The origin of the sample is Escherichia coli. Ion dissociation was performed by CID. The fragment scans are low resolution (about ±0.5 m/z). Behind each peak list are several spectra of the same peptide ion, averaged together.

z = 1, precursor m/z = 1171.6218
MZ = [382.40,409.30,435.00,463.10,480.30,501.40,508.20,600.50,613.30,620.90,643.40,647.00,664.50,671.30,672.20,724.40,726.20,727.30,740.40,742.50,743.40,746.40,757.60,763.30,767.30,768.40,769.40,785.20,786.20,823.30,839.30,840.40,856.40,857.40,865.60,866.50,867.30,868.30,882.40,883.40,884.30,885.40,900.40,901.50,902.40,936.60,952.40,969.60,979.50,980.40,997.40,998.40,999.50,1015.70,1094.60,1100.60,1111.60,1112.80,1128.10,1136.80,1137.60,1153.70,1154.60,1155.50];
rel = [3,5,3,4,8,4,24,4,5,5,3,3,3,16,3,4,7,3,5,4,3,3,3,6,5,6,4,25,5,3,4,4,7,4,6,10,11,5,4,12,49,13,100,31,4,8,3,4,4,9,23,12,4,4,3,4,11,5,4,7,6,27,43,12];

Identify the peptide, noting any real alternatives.
- AAEHVYNVLR | 0.99

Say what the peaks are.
{"y7": 900.40, "b5": 508.20, "b6 +Y": 671.30, "b7 +N": 785.20, "b8 +V": 884.30, "b9 +L": 997.40, "y7-NH3": 883.40, "b7-H2O": 767.30, "b6 M+1": 672.20, "b7 M+1": 786.20, "b8 M+1": 885.40, "y7 M+1": 901.50, "b9 M+1": 998.40}

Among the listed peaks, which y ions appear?
y7.

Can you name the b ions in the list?
b5, b6, b7, b8 and b9.

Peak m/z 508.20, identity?
The identity of the m/z 508.20 peak is b5: the first 5 residues (AAEHV), charge 1+.

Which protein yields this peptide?
2-methylisocitrate lyase (prpB, P77541), residues 246 to 255.